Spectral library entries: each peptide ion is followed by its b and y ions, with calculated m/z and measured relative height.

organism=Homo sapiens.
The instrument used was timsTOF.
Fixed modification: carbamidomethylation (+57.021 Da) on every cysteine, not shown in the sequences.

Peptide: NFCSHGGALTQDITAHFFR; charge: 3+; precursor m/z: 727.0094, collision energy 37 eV
(235.132 : 90) (y3^2)
(262.119 : 22) (b2)
(303.661 : 67) (y4^2)
(339.180 : 68) (y5^2)
(389.703 : 70) (y6^2)
(469.256 : 37) (y3)
(523.230 : 100) (b10^2)
(567.788 : 68) (y9^2)
(606.315 : 56) (y4)
(644.772 : 15) (b12^2)
(646.240 : 38) (b5)
(677.352 : 68) (y5)
(703.262 : 16) (b6)
(710.373 : 39) (y12^2)
(760.283 : 38) (b7)
(767.394 : 99) (y14^2)
(778.399 : 73) (y6)
(831.320 : 48) (b8)
(855.886 : 9) (b16^2)
(879.440 : 25) (y16^2)
(891.484 : 48) (y7)
(944.404 : 36) (b9)
(959.455 : 45) (y17^2)
(1006.510 : 20) (y8)
(1045.452 : 43) (b10)
(1134.569 : 86) (y9)
(1288.537 : 7) (b12)

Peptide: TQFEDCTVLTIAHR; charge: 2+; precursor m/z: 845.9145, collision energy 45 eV
(230.114 : 60) (b2)
(312.178 : 50) (y2)
(377.182 : 50) (b3)
(383.215 : 46) (y3)
(496.299 : 46) (y4)
(506.225 : 56) (b4)
(597.347 : 100) (y5)
(621.251 : 62) (b5)
(710.431 : 74) (y6)
(781.282 : 58) (b6)
(809.499 : 61) (y7)
(910.547 : 49) (y8)
(981.398 : 33) (b8)
(1070.578 : 48) (y9)
(1094.482 : 22) (b9)
(1185.604 : 7) (y10)
(1314.647 : 29) (y11)
(1461.715 : 41) (y12)

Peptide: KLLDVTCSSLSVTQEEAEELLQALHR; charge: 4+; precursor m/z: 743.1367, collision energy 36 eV
(312.178 : 55) (y2)
(355.270 : 35) (b3)
(496.299 : 54) (y4)
(569.366 : 81) (b5)
(602.816 : 35) (b11^2)
(624.358 : 74) (y5)
(670.413 : 100) (b6)
(737.442 : 60) (y6)
(783.400 : 56) (y13^2)
(833.923 : 76) (y14^2)
(883.458 : 31) (y15^2)
(917.476 : 36) (b8)
(926.974 : 44) (y16^2)
(979.568 : 54) (y8)
(983.516 : 52) (y17^2)
(1004.508 : 83) (b9)
(1027.032 : 28) (y18^2)
(1108.611 : 55) (y9)
(1117.592 : 31) (b10)
(1204.624 : 30) (b11)
(1308.691 : 26) (y11)

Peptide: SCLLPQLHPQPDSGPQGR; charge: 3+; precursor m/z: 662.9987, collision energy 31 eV
(248.070 : 77) (b2)
(361.154 : 65) (b3)
(474.238 : 63) (b4)
(757.379 : 100) (y14^2)
(765.872 : 8) (b14^2)
(813.385 : 23) (y8)
(813.921 : 80) (y15^2)
(814.398 : 50) (b15^2)
(870.463 : 34) (y16^2)
(950.478 : 8) (y17^2)

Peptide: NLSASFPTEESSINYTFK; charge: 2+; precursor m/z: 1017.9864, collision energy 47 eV
(395.229 : 38) (y3)
(473.235 : 54) (b5)
(620.304 : 28) (b6)
(672.335 : 47) (y5)
(818.404 : 34) (b8)
(872.451 : 37) (y7)
(959.483 : 6) (y8)
(1088.526 : 6) (y9)
(1415.669 : 100) (y12)

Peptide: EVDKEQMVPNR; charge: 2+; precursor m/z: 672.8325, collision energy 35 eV
(289.162 : 87) (y2)
(386.215 : 83) (y3)
(601.283 : 100) (b5)
(616.324 : 77) (y5)
(744.382 : 85) (y6)
(873.425 : 46) (y7)
(959.450 : 59) (b8)
(1116.547 : 71) (y9)

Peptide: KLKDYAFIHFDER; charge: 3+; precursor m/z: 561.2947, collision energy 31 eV
(304.162 : 43) (y2)
(352.162 : 49) (y5^2)
(419.188 : 42) (y3)
(558.814 : 42) (b9^2)
(566.257 : 22) (y4)
(599.288 : 30) (y9^2)
(648.372 : 15) (b5)
(656.801 : 67) (y10^2)
(703.316 : 28) (y5)
(719.409 : 33) (b6)
(720.849 : 100) (y11^2)
(777.391 : 51) (y12^2)
(816.400 : 57) (y6)
(866.477 : 52) (b7)
(963.468 : 42) (y7)
(979.561 : 26) (b8)
(1034.505 : 34) (y8)
(1197.569 : 40) (y9)
(1312.596 : 20) (y10)

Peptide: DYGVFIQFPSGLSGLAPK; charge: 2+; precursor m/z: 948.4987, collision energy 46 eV
(279.098 : 62) (b2)
(336.119 : 83) (b3)
(435.187 : 37) (b4)
(572.340 : 22) (y6)
(582.256 : 69) (b5)
(695.340 : 45) (b6)
(742.446 : 58) (y8)
(823.398 : 31) (b7)
(829.478 : 29) (y9)
(926.531 : 100) (y10)
(970.467 : 50) (b8)
(1073.599 : 30) (y11)
(1201.658 : 57) (y12)
(1314.742 : 20) (y13)
(1461.810 : 70) (y14)

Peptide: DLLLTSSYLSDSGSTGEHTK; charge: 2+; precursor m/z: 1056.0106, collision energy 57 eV
(229.118 : 40) (b2)
(342.202 : 100) (b3)
(385.219 : 46) (y3)
(455.286 : 24) (b4)
(514.262 : 64) (y4)
(556.334 : 80) (b5)
(571.283 : 33) (y5)
(672.331 : 27) (y6)
(730.398 : 35) (b7)
(759.363 : 31) (y7)
(816.385 : 29) (y8)
(893.461 : 20) (b8)
(903.417 : 46) (y9)
(1006.546 : 25) (b9)
(1018.444 : 32) (y10)
(1105.476 : 32) (y11)
(1218.560 : 11) (y12)
(1381.623 : 11) (y13)
(1468.655 : 19) (y14)
(1555.687 : 45) (y15)
(1656.735 : 27) (y16)

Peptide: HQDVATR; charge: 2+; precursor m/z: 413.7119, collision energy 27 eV
(266.125 : 55) (b2)
(347.204 : 47) (y3)
(381.152 : 42) (b3)
(446.272 : 40) (y4)
(551.257 : 23) (b5)
(561.299 : 38) (y5)
(689.358 : 100) (y6)

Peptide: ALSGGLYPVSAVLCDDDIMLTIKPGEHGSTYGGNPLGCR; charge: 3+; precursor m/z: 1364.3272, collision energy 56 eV
(386.203 : 59) (b5)
(499.287 : 60) (b6)
(662.351 : 58) (b7)
(759.404 : 68) (b8)
(858.472 : 100) (b9)
(1294.615 : 58) (y24^2)
(1488.686 : 58) (y27^2)

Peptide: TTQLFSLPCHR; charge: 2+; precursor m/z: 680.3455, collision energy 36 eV
(331.161 : 100) (b3)
(569.261 : 45) (y4)
(678.346 : 47) (b6)
(682.345 : 56) (y5)
(769.377 : 17) (y6)
(916.446 : 42) (y7)
(1029.530 : 63) (y8)

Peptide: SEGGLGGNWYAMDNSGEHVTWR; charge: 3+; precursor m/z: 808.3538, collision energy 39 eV
(331.125 : 46) (b4)
(349.690 : 87) (y5^2)
(361.198 : 72) (y2)
(444.209 : 50) (b5)
(462.246 : 21) (y3)
(543.260 : 55) (y9^2)
(561.314 : 49) (y4)
(600.773 : 59) (y10^2)
(666.294 : 100) (y11^2)
(672.295 : 38) (b8)
(698.373 : 54) (y5)
(701.812 : 42) (y12^2)
(783.344 : 46) (y13^2)
(827.416 : 59) (y6)
(876.383 : 55) (y14^2)
(884.437 : 36) (y7)
(933.405 : 31) (y15^2)
(971.469 : 35) (y8)
(990.426 : 73) (y17^2)
(1021.437 : 52) (b10)
(1046.968 : 54) (y18^2)
(1075.479 : 49) (y19^2)
(1085.512 : 31) (y9)
(1200.539 : 36) (y10)